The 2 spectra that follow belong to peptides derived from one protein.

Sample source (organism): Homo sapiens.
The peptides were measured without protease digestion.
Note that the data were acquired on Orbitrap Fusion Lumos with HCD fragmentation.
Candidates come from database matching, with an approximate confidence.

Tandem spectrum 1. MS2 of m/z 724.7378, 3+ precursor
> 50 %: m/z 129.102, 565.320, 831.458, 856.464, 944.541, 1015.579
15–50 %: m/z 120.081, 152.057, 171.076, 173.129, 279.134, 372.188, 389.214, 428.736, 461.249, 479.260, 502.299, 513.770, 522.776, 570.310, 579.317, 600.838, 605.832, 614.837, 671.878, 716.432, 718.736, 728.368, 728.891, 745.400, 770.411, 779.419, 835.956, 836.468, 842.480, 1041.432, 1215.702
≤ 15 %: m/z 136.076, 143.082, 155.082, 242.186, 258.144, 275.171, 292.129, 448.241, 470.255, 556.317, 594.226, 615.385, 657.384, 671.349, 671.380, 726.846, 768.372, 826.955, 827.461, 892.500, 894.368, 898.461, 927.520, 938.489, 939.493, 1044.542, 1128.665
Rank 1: IGDRQTGKTSIAIDTIINQK - secure
Fragment annotation: 1015.579 y9; 831.458 y7; 944.541 y8; 129.102 y1-H2O; 856.464 b8; 389.214 y3; 479.260 b9^2; 579.317 b11^2; 502.299 y4; 728.891 b14^2; 522.776 b10^2; 716.432 y6; 614.837 b12^2; 728.368 b7; 770.411 b15-H2O^2; 1215.702 y11; 835.956 b16^2; 779.419 b15^2; 513.770 b10-H2O^2; 428.736 b8^2; 718.736 parent-H2O^3; 605.832 b12-H2O^2; 671.878 b13^2 isotope; 372.188 y3-NH3; 258.144 a3; 1128.665 y10; 827.461 b16-H2O^2 isotope; 556.317 y10-NH3^2; 470.255 b9-H2O^2; 671.349 b6; 275.171 y2; 927.520 y8-NH3; 826.955 b16-H2O^2; 939.493 b9-H2O; 615.385 y5; 671.380 b13^2; 1044.542 b10; 892.500 b17^2

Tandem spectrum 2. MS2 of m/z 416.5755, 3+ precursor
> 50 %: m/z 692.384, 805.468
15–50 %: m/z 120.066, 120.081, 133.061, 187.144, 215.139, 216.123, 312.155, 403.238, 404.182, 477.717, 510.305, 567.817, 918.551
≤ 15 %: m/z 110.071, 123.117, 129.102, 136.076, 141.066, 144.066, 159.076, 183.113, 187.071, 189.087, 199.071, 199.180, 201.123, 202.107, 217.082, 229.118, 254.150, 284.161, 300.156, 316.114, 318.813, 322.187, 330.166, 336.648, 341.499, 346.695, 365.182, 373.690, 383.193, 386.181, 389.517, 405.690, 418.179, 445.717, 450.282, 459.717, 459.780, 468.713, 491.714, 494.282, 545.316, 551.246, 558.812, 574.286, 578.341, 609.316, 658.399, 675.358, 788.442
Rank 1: IDTIINQKRF - secure
Fragment annotation: 805.468 y6; 692.384 y5; 187.144 int. TI-CO; 120.081 imm(F); 312.155 b3-H2O; 403.238 y6^2; 567.817 y9^2; 215.139 int. TI; 918.551 y7; 510.305 y8^2; 675.358 y5-NH3; 217.082 int. DT; 201.123 a2; 578.341 y4; 459.780 y7^2; 229.118 b2; 788.442 y6-NH3; 558.812 y9-H2O^2; 189.087 int. DT-CO; 330.166 b3; 450.282 y3; 346.695 y5^2; 322.187 y2; 199.071 int. DT-H2O

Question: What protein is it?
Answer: ATP synthase F(1) complex subunit alpha, mitochondrial (ATP5F1A, P25705).

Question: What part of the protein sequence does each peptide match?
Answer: IGDRQTGKTSIAIDTIINQK (211-230), IDTIINQKRF (223-232).

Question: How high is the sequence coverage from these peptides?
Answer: 22 of 553 residues; coverage 4%.